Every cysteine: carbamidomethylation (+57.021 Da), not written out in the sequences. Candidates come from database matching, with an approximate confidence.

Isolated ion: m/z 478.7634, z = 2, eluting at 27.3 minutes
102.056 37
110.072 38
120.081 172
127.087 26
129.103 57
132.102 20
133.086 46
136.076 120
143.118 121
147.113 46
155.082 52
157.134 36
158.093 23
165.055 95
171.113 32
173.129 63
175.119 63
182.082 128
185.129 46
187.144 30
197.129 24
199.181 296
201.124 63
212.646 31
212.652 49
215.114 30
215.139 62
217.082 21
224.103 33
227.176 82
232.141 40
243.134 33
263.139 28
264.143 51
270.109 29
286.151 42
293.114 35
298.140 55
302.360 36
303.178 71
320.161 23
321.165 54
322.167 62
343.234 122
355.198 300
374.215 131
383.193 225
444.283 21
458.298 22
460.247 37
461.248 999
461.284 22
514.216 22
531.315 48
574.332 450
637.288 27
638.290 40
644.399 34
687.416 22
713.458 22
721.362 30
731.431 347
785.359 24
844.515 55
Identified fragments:
- 175.12: y1
- 232.14: y2
- 303.18: y3
- 374.22: y4
- 461.25: y5
- 574.33: y6
- 687.42: y7
- 270.11: b3
- 383.19: b4
- 158.09: y1-NH3
- 215.11: y2-NH3
- 286.15: y3-NH3
- 355.20: a4
Putative peptide: (pyro)-QSALISAAGR - 99%
Molecular formula: C40H69N13O14
Error: +3.7 ppm
Backbone bonds with an ion: 7 of 9
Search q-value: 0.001
Observed mass: 955.512 Da

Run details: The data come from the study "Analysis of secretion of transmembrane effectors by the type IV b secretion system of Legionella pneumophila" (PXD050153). The sample was prepared from Legionella pneumophila. Peptides were produced with trypsin as the protease. Acquired on Q Exactive with HCD.